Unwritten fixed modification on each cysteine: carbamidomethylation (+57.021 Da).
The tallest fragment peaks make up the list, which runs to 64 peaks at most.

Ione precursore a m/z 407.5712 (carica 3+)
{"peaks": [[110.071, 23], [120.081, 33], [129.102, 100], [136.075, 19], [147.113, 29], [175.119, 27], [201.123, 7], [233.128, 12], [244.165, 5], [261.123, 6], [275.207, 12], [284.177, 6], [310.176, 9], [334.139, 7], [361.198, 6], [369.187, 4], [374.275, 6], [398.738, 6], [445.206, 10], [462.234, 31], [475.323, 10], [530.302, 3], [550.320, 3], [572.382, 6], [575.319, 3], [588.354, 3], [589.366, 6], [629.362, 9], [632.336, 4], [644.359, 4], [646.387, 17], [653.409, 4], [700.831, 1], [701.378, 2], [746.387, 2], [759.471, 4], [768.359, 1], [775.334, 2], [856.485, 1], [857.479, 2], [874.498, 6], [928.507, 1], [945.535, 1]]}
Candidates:
#1 KFADIGNTVKK, 0.99
Precursor mass error: -0.6 ppm; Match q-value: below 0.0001; Taxon: Homo sapiens; Residues whose order the peaks leave open: K1-F2
Labelled peaks: {"immonium F": 120.081, "y1-H2O": 129.102, "y1": 147.113, "int TV": 201.123, "y2": 275.207, "int FAD": 334.139, "y3": 374.275, "b4-NH3": 445.206, "b4": 462.234, "y4": 475.323, "b5": 575.319, "y5": 589.366, "y6-NH3": 629.362, "b6": 632.336, "y6": 646.387, "b7": 746.387, "y7": 759.471, "y8-H2O": 856.485, "y8-NH3": 857.479, "y8": 874.498, "y9": 945.535}

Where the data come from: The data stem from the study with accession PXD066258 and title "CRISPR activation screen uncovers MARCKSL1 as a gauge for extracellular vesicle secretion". This one is from Homo sapiens. Protease for the digest: trypsin. Frag. method: HCD.